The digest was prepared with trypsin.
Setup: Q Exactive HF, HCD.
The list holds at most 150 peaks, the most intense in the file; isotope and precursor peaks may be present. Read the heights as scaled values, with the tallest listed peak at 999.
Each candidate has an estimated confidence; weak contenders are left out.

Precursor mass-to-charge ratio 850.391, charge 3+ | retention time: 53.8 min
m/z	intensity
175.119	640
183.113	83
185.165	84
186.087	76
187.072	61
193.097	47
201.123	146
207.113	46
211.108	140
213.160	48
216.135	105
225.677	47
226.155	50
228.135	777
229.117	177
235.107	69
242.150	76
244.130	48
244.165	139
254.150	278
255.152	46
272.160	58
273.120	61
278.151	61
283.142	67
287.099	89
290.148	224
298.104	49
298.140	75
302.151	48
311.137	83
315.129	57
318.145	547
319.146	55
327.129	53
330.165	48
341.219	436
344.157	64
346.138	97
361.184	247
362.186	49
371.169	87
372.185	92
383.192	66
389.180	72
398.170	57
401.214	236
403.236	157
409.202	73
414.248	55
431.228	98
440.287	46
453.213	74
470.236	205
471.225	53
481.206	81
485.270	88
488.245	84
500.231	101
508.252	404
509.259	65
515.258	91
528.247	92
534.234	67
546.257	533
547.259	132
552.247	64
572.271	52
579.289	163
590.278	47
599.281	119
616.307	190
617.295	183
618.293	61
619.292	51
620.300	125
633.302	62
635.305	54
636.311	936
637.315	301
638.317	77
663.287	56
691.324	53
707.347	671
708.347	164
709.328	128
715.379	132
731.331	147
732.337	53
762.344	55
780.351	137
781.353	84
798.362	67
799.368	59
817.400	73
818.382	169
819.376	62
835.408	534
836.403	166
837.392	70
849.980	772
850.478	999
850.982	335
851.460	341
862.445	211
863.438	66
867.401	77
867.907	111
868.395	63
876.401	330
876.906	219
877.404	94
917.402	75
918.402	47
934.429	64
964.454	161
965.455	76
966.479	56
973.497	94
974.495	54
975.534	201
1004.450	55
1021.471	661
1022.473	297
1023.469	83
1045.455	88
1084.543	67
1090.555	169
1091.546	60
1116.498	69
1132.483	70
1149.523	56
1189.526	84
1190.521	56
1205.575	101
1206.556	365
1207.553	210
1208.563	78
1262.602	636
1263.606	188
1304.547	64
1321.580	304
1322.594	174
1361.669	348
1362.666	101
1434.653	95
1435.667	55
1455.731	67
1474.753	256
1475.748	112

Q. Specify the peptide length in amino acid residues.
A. Peptide length = 24 residues.

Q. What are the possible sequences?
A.
1) ATVESFYPGYLDGQGEQAGAFADR [confident, 99%]

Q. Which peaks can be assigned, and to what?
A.
ion	m/z
y1	175.119
internal-TV-H2O	183.113
internal-GQ	186.087
internal-GE	187.072
internal-TV	201.123
internal-SF-CO	207.113
internal-VE-H2O	211.108
internal-VE	229.117
internal-SF	235.107
a3	244.165
b3-H2O	254.150
b3-H2O M+1	255.152
b3	272.160
y2-NH3	273.120
internal-FY-CO	283.142
y2	290.148
internal-FY	311.137
internal-QGE	315.129
internal-YPG	318.145
internal-YPG M+1	319.146
internal-TVE	330.165
y3-NH3	344.157
y3	361.184
y3 M+1	362.186
b4-H2O	383.192
internal-SFY	398.170
y8-H2O++	409.202
internal-PGYL	431.228
internal-YPGY	481.206
y4	508.252
y4 M+1	509.259
internal-PGYLD	546.257
internal-PGYLD M+1	547.259
y5	579.289
b6-H2O	617.295
b6	635.305
y6	636.311
y6 M+1	637.315
y6 M+2	638.317
y7	707.347
y7 M+1	708.347
y14-NH3++	709.328
b7-H2O	780.351
b7-H2O M+1	781.353
b7	798.362
b7 M+1	799.368
y8-H2O	817.400
y8-NH3	818.382
y8	835.408
y17-H2O++	867.401
y17-H2O++ M+1	867.907
y17++	876.401
y17++ M+1	876.906
y17++ M+2	877.404
b9-H2O	934.429
y9	964.454
y9 M+1	965.455
y10-NH3	1004.450
y10	1021.471
y10 M+1	1022.473
y10 M+2	1023.469
y11	1149.523
y12-NH3	1189.526
y12-NH3 M+1	1190.521
y12	1206.556
y12 M+1	1207.553
y12 M+2	1208.563
y13-NH3	1304.547
y13	1321.580
y13 M+1	1322.594
y14	1434.653
y14 M+1	1435.667

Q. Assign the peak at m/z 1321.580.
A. The ion y13 accounts for m/z 1321.580: the last 13 residues (DGQGEQAGAFADR), charge 1+.

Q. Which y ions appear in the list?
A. y1, y2, y3, y4, y5, y6, y7, y8, y9, y10, y11, y12, y13, y14 and y17.